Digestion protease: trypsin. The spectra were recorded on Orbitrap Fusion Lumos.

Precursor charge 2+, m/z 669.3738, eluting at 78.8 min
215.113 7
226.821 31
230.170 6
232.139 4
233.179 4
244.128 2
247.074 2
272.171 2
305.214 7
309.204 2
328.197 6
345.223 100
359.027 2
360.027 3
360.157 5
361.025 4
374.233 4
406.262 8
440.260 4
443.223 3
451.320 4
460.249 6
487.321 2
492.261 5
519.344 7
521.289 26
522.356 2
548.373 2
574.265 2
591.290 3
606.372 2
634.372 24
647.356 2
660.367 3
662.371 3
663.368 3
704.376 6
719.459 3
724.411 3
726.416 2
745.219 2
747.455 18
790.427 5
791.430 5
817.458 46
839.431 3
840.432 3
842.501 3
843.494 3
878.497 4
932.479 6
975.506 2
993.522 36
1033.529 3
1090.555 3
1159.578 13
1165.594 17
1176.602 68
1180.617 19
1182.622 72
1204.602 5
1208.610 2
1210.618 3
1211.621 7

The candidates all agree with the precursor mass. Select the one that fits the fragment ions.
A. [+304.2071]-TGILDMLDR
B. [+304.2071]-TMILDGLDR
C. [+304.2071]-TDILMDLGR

C
Matched ions (b and y): 2 for A, 4 for B and 13 for C.

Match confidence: 99%
Assigned peaks: 215.113 [y2-NH3] | 232.139 [y2] | 247.074 [internal MD] | 305.214 [cleaved tag] | 328.197 [y3-NH3] | 345.223 [y3] | 360.157 [internal LMD] | 406.262 [b1] | 443.223 [y4-NH3] | 460.249 [y4] | 521.289 [b2] | 574.265 [y5-NH3] | 591.290 [y5] | 606.372 [a3] | 634.372 [b3] | 660.367 [parent-H2O(2+)] | 704.376 [y6] | 719.459 [a4] | 747.455 [b4] | 817.458 [y7] | 878.497 [b5] | 932.479 [y8] | 975.506 [b6-H2O] | 993.522 [b6]